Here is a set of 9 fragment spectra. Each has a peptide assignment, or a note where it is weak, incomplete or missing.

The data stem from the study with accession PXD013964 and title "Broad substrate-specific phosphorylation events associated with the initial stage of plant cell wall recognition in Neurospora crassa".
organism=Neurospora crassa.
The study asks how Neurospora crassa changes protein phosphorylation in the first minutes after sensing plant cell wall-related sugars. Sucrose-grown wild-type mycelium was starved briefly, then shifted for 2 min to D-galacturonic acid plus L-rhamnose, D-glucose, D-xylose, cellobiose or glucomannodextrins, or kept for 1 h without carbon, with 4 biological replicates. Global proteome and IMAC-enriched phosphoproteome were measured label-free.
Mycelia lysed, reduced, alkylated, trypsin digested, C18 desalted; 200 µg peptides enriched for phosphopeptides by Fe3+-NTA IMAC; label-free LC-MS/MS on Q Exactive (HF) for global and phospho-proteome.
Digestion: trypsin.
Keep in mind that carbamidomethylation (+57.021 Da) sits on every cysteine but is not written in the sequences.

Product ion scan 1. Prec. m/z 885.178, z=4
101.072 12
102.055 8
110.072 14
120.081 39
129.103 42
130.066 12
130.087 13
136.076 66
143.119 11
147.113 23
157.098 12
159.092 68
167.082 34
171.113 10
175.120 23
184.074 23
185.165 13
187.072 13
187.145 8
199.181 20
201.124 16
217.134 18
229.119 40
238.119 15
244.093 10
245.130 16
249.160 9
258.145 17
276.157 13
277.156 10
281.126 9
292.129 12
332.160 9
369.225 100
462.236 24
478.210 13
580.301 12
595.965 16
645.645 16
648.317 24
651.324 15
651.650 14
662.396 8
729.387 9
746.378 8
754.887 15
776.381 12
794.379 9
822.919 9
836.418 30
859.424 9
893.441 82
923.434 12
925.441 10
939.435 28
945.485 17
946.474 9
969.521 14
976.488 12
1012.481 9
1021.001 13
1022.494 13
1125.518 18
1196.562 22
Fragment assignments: 101.072: imm(Q) | 102.055: imm(E) | 110.072: imm(H) | 120.081: imm(F) | 129.103: y1-H2O | 130.066: y2-NH3++ | 130.087: y1-NH3 | 136.076: imm(Y) | 143.119: internal AV-CO | 147.113: y1 | 159.092: imm(W) | 171.113: internal AV | 201.124: internal VE-CO | 229.119: internal VE | 258.145: y2-H2O | 276.157: y2 | 292.129: internal YQ | 462.236: y3 | 478.210: internal WYQ | 595.965: b15+++ | 648.317: y4 | 746.378: b13-NH3++ | 754.887: b13++ | 776.381: y5 | 836.418: b14++ | 893.441: b15++ | 939.435: y6 | 969.521: b8 | 976.488: b17-H2O++ | 1012.481: b18-NH3++ | 1021.001: b18++ | 1125.518: y7 | 1196.562: y8
Putative IDs:
#1 KVIQSFEHPHFSAYNPSAVEAAWYQWWEK as its M+2 isotope | probable
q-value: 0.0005 | Residues whose order the peaks leave open: K1-H8, P9-A13, P16-A18, V19-A21

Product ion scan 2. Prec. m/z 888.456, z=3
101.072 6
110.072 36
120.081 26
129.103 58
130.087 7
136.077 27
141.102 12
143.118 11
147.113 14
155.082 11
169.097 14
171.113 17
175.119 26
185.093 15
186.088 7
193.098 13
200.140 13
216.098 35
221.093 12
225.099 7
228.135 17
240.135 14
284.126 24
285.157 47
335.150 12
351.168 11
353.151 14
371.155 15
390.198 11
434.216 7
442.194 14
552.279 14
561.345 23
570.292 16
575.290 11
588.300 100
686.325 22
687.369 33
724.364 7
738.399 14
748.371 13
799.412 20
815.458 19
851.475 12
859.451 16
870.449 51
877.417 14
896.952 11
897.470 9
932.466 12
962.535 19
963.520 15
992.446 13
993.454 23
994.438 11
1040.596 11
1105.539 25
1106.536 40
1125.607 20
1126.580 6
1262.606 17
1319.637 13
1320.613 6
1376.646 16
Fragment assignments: 101.072: imm(Q) | 110.072: imm(H) | 120.081: imm(F) | 129.103: y1-H2O | 130.087: y1-NH3 | 136.077: imm(Y) | 141.102: internal AP-CO | 147.113: y1 | 155.082: internal PG | 169.097: internal AP | 185.093: internal SP | 193.098: a2 | 216.098: internal TGG | 221.093: b2 | 225.099: internal SH | 284.126: internal PGE | 335.150: b6-NH3++ | 371.155: internal PGES | 390.198: y4 | 442.194: internal PTGGE | 570.292: y6-H2O | 588.300: y6 | 686.325: b6 | 687.369: y7 | 799.412: b7 | 815.458: y8 | 870.449: b8 | 896.952: y17++ | 932.466: y18++ | 962.535: y9 | 1125.607: y10 | 1319.637: b13-H2O | 1320.613: b13-NH3
Putative IDs:
#1 GYLSHQLAPGESPSLYFKVPTGGEK as its M+1 isotope | probable
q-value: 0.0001 | Residues whose order the peaks leave open: G1-Y2, L3-Q6, P9-L15, P20-T21, G22-E24

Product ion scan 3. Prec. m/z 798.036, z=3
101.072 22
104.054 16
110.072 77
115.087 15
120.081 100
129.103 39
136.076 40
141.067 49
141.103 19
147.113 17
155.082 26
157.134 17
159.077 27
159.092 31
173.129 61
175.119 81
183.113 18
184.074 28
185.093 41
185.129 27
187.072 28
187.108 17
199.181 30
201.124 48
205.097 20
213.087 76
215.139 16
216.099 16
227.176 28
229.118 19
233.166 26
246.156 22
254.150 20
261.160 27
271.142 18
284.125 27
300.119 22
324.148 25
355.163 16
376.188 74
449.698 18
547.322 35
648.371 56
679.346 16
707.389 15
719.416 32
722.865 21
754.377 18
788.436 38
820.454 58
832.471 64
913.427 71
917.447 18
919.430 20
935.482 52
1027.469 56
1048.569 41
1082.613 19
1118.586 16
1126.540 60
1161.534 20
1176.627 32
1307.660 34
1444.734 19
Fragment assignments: 101.072: imm(Q) | 104.054: imm(M) | 110.072: imm(H) | 120.081: imm(F) | 159.077: a2 | 159.092: imm(W) | 175.119: y1 | 187.072: b2 | 284.125: b3 | 300.119: internal PDS | 547.322: y5 | 648.371: y6 | 719.416: y7 | 722.865: y13++ | 820.454: y8 | 935.482: y9 | 1048.569: y10 | 1176.627: y11 | 1307.660: y12 | 1444.734: y13
Putative IDs:
#1 ADPDSQFWHMQLDTATSALTR as its M+1 isotope | favoured
#2 ADPDSQ(+0.98)FWHMQLDTATSALTR | outside chance
A deamidated peptide is hard to tell from a heavier isotope of the unmodified one.

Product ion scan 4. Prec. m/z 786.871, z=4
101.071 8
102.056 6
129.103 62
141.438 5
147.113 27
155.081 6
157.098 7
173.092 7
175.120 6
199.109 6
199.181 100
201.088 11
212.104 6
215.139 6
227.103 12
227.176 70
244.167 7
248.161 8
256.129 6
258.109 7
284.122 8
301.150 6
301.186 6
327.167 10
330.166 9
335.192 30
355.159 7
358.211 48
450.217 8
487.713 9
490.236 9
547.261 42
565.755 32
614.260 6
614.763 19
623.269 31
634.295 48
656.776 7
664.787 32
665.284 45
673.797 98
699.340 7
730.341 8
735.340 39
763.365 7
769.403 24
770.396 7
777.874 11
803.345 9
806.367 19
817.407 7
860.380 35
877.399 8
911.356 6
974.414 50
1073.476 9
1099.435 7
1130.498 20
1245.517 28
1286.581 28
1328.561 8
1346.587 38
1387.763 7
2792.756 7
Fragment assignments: 101.071: imm(Q) | 102.056: a1 | 173.092: a2 | 175.120: y1 | 201.088: b2 | 258.109: b3 | 490.236: y6 | 547.261: y7 | 634.295: y8 | 699.340: b14++ | 735.340: y9 | 763.365: b15++ | 806.367: y10 | 860.380: y11-NH3 | 877.399: y11
Putative IDs:
#1 EAGKKPVAGEEAETQAEGAEGPEAATSGSGGGGR as its M+2 isotope | probable
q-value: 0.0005 | Residues whose order the peaks leave open: E1-A2, K4-T14, A16-E23, S29-G33

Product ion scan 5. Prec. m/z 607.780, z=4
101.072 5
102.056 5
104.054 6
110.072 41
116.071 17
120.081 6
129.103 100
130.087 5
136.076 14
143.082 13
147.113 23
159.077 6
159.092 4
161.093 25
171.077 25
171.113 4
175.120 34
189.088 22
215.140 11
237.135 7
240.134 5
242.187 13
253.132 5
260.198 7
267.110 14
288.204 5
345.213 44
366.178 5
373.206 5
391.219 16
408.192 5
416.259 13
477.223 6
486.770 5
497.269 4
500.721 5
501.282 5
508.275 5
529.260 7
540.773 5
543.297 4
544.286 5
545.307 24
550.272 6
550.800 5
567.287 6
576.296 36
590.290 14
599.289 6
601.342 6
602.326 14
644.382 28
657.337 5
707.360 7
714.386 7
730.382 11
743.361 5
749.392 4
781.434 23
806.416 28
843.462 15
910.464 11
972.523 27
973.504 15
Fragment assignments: 102.056: imm(E) | 110.072: imm(H) | 120.081: imm(F) | 129.103: y1-H2O | 130.087: y1-NH3 | 147.113: y1 | 161.093: a2 | 171.077: b2-H2O | 189.088: b2 | 242.187: y2-H2O | 260.198: y2 | 486.770: y8++ | 544.286: y9++ | 576.296: y5-NH3 | 743.361: y13-NH3++ | 972.523: y8
Putative IDs:
#1 TSSTSGTSTDNTAEDHKNEGFLK as its M+1 isotope | probable
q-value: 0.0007 | Residues whose order the peaks leave open: T1-S2, S3-E14, H16-F21

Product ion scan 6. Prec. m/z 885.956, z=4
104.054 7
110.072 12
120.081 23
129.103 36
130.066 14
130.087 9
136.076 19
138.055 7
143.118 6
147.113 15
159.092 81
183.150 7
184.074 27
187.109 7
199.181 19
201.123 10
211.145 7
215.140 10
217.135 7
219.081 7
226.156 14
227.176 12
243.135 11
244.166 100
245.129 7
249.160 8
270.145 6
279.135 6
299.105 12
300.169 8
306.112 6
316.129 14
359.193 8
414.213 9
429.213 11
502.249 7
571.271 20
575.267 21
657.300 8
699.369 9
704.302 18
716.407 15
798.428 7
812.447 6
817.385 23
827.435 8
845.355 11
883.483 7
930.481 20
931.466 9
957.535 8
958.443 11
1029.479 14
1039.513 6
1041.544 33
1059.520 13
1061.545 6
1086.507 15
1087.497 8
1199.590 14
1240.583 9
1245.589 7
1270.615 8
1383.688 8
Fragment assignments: 104.054: imm(M) | 110.072: imm(H) | 129.103: y1-H2O | 130.087: y1-NH3 | 136.076: imm(Y) | 147.113: y1 | 159.092: imm(W) | 187.109: internal SV | 199.181: internal IL-CO | 215.140: internal EI-CO | 226.156: y2-H2O | 227.176: internal IL | 243.135: internal EI | 244.166: y2 | 249.160: a2 | 270.145: internal PAT | 279.135: y5-H2O++ | 300.169: internal LW | 316.129: internal WE | 359.193: y3 | 414.213: b3 | 429.213: internal LWE | 571.271: internal PATSVD | 575.267: y5 | 657.300: b5 | 704.302: y6 | 817.385: y7 | 827.435: b23+++ | 845.355: b7 | 930.481: y8 | 958.443: b8 | 1029.479: b9 | 1041.544: b20++ | 1059.520: y9 | 1086.507: b10 | 1199.590: b11 | 1245.589: y10 | 1270.615: b12 | 1383.688: b13
Putative IDs:
#1 YIHDQGMLAGIALKPATSVDVLWEILESEDPK as its M+2 isotope | secure
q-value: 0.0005 | Residues whose order the peaks leave open: Y1-H3, D4-Q5, G6-M7, K14-D20, V21-L22, S28-E29

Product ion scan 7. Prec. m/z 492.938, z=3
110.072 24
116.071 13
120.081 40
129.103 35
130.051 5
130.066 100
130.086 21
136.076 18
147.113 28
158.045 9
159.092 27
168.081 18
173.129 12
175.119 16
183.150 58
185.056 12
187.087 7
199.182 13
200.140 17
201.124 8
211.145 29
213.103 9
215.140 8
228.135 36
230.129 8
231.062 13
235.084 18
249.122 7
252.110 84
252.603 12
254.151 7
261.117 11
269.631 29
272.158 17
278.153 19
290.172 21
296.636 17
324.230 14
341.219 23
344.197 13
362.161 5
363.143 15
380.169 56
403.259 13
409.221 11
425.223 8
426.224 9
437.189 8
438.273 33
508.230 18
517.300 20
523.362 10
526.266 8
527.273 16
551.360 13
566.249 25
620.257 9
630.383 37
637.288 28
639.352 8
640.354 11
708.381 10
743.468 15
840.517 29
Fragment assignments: 110.072: imm(H) | 129.103: y1-H2O | 130.086: y1-NH3 | 147.113: y1 | 159.092: imm(W) | 235.084: b2-NH3 | 252.110: b2 | 272.158: y2-H2O | 290.172: y2 | 324.230: internal PIL | 341.219: internal ILN | 362.161: b3-H2O | 363.143: b3-NH3 | 380.169: b3 | 403.259: y3 | 438.273: internal PILN | 517.300: y4 | 551.360: internal PILNI | 566.249: b4 | 620.257: b5-NH3 | 630.383: y5 | 637.288: b5 | 743.468: y6 | 840.517: y7
Putative IDs:
#1 NHQWAPILNIE(+14.02)K | probable
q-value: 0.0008 | Residues whose order the peaks leave open: N1-H2

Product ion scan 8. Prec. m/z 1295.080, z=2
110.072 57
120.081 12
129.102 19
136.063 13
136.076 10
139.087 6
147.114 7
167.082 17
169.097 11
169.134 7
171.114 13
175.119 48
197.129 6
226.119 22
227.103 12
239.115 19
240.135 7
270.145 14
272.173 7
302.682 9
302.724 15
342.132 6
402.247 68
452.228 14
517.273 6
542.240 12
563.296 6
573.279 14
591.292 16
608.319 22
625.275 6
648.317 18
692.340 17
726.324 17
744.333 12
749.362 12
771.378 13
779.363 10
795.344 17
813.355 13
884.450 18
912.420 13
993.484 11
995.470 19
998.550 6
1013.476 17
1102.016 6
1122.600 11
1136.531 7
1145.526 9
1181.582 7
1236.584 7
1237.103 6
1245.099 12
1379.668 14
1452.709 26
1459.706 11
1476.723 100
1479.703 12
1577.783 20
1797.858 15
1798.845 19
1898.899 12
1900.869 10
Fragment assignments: 110.072: imm(H) | 136.076: imm(Y) | 175.119: y1 | 239.115: internal HT | 270.145: b3-H3PO4 | 402.247: y3 | 517.273: y4 | 591.292: b6-H3PO4 | 648.317: y5 | 692.340: b7-H3PO4 | 749.362: b8-H3PO4 | 779.363: y6 | 912.420: b9-H3PO4 | 993.484: y8 | 1013.476: b10-H3PO4 | 1102.016: y20-NH3++ | 1181.582: y10 | 1245.099: precursor-H3PO4++ | 1379.668: y12 | 1459.706: y13-NH3 | 1476.723: y13 | 1577.783: y14 | 1797.858: y16 | 1898.899: y17
Putative IDs:
#1 SIS(+79.97)PSHTGYTPPTSTTLMMDNLR as its M+2 isotope | favoured
#2 S(+79.97)ISPSHTGYTPPTSTTLMMDNLR as its M+2 isotope | outside chance
#3 SISPS(+79.97)HTGYTPPTSTTLMMDNLR as its M+2 isotope | outside chance
The doubt is over which residue is modified.

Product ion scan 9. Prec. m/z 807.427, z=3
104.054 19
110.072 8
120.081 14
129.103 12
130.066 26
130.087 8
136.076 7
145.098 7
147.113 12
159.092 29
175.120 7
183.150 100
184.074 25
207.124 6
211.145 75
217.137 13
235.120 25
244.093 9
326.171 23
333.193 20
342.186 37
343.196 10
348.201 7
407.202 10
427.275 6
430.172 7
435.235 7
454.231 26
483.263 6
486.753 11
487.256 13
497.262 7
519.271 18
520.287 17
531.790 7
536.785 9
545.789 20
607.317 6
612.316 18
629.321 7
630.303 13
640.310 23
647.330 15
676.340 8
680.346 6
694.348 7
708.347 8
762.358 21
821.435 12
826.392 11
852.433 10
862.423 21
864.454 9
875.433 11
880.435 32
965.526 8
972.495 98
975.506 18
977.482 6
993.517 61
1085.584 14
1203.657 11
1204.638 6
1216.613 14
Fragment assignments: 104.054: imm(M) | 110.072: imm(H) | 129.103: y1-H2O | 130.087: y1-NH3 | 145.098: a2 | 147.113: y1 | 159.092: imm(W) | 183.150: internal LP-CO | 207.124: internal PH-CO | 211.145: internal LP | 235.120: internal PH | 244.093: internal DQ | 326.171: internal PLD | 333.193: y2 | 342.186: internal PIM | 348.201: internal PHL | 407.202: b4 | 430.172: internal DQW | 435.235: internal PHLS | 454.231: internal PLDQ | 486.753: y7++ | 487.256: y7++ iso1 | 497.262: b9++ | 519.271: y3 | 520.287: b5 | 536.785: b10-H2O++ | 545.789: b10++ | 607.317: b6 | 629.321: y4-H2O | 630.303: y4-NH3 | 640.310: internal PLDQW | 647.330: y4 | 676.340: b7-H2O | 694.348: b7 | 708.347: internal PHLSSW | 762.358: y5 | 826.392: internal PLDQWW | 852.433: a8 | 862.423: b8-H2O | 875.433: y6 | 880.435: b8 | 965.526: a9 | 972.495: y7 | 975.506: b9-H2O | 993.517: b9 | 1085.584: y8 | 1203.657: b11 | 1216.613: y9
Putative IDs:
#1 TAPHLSSWLPIMLPLDQWWK as its M+1 isotope | secure
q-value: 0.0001 | Residues whose order the peaks leave open: T1-H4